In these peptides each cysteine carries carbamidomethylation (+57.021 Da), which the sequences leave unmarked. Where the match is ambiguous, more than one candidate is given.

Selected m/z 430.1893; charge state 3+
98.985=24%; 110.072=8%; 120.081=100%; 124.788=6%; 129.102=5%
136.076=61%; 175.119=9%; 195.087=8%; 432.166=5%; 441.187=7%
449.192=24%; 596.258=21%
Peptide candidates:
- GHTYYAFNCR (very likely, 90%)
PTMs: only the fixed ones
Chemical formula: C57H77N17O16S
Calculated monoisotopic mass: 1287.5455 Da
Precursor error: +0.4 ppm
Explained intensity: 88%
Source protein: SLPTX11 (A0A646QCQ6)
Observed mass: 1287.546 Da
Order not shown by the fragments: G1-H2, T3-A6, N8-C9
Assignments: 120.081 = F immonium, 136.076 = Y immonium, 449.192 = y3, 596.258 = y4, 175.119 = y1, 110.072 = H immonium, 195.087 = b2, 441.187 = b4-18, 432.166 = y3-17

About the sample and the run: The sample material stems from Hemiscolopendra marginata. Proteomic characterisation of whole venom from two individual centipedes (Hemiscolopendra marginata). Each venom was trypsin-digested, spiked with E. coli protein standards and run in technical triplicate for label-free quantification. Sample conditions: material: whole venom; treatment: spiked with E. coli protein standards. Proteolysis: trypsin. Spectra were acquired on Q Exactive.